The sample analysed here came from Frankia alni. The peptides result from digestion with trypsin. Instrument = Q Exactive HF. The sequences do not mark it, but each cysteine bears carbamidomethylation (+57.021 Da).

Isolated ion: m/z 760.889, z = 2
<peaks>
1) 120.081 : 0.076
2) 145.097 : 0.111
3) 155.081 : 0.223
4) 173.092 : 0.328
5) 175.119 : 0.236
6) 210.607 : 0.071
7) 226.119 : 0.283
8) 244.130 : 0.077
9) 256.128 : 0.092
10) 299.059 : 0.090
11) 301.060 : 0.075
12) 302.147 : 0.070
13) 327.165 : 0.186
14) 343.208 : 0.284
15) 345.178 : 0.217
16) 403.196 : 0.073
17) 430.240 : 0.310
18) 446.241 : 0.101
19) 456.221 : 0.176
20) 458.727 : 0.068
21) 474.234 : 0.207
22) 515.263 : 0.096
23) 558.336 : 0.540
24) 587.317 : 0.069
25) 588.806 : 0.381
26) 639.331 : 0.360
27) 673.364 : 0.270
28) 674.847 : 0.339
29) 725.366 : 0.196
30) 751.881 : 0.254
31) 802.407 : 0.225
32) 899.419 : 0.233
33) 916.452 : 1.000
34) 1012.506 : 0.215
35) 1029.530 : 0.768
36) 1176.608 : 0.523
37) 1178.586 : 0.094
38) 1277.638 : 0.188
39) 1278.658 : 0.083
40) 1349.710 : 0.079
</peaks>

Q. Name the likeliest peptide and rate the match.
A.
1. ATATFLNEDKSPAR: 0.99

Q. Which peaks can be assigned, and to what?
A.
175.12: y1
343.21: y3
430.24: y4
558.34: y5
673.36: y6
802.41: y7
916.45: y8
458.73: y8^2
1029.53: y9
515.26: y9^2
1176.61: y10
588.81: y10^2
1277.64: y11
639.33: y11^2
674.85: y12^2
725.37: y13^2
173.09: b2
244.13: b3
345.18: b4
1178.59: b11
899.42: y8-NH3
1012.51: y9-NH3
155.08: b2-H2O
226.12: b3-H2O
327.17: b4-H2O
474.23: b5-H2O
587.32: b6-H2O
145.10: a2
751.88: parent-H2O^2
256.13: SPA internal
120.08: imm F

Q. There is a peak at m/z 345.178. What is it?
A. You are looking at b4 at m/z 345.178, which corresponds to the first 4 residues (ATAT), charge 1+.

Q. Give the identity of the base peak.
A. The peak at m/z 916.452 is the ion y8, which here means the last 8 residues (NEDKSPAR), charge 1+.

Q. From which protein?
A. Isocitrate dehydrogenase [NADP] (icd, Q0RKL6), residues 634 to 647.

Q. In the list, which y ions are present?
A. y1, y3, y4, y5, y6, y7, y8, y9, y10, y11, y12 and y13.